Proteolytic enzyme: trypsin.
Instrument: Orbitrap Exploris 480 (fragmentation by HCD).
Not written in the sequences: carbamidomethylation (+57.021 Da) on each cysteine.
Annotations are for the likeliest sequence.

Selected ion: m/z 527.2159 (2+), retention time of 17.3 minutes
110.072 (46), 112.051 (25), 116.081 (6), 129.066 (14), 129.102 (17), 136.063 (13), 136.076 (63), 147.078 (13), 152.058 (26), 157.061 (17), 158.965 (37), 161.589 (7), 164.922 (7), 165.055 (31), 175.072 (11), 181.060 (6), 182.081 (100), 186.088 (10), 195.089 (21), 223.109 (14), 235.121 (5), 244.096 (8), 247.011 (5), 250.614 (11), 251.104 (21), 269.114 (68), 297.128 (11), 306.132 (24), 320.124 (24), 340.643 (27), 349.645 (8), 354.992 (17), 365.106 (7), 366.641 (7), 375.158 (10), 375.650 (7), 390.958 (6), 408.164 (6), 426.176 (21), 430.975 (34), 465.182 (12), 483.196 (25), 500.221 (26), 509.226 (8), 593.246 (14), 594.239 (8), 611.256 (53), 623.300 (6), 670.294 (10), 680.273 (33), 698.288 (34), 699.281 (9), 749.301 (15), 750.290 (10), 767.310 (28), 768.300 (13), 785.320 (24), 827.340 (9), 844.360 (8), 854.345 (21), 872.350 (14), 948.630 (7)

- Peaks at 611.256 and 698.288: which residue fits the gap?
  Peak-to-peak difference 87.032; matches serine (S), residue mass 87.032.

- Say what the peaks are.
  imm H at 110.072, imm Y at 136.076, int SS-CO at 147.078, int SS-H2O at 157.061, int SS at 175.072, y_1+ at 182.081, int GQ at 186.088, b_2+ at 195.089, y_2-H2O+ at 251.104, y_2+ at 269.114, b_7-H2O++ at 297.128, b_7++ at 306.132, b_8-H2O++ at 340.643, b_8++ at 349.645, b_5-H2O+ at 408.164, b_5+ at 426.176, b_6-H2O+ at 465.182, b_6+ at 483.196, b_7-H2O+ at 593.246, b_7+ at 611.256, a_8+ at 670.294, b_8-H2O+ at 680.273, b_8+ at 698.288, b_9-H2O+ at 767.310, b_9-NH3+ at 768.300, b_9+ at 785.320, a_10+ at 844.360, b_10-H2O+ at 854.345, b_10+ at 872.350

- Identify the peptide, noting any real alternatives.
  HGSGSGQSSSY 0.99

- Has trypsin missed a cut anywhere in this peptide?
  Zero missed sites.

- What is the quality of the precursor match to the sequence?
  The m/z should be 527.2152 in theory, so the error is +1.3 ppm.

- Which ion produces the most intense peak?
  That peak, m/z 182.081, is y_1+: the last residue (Y), charge 1+.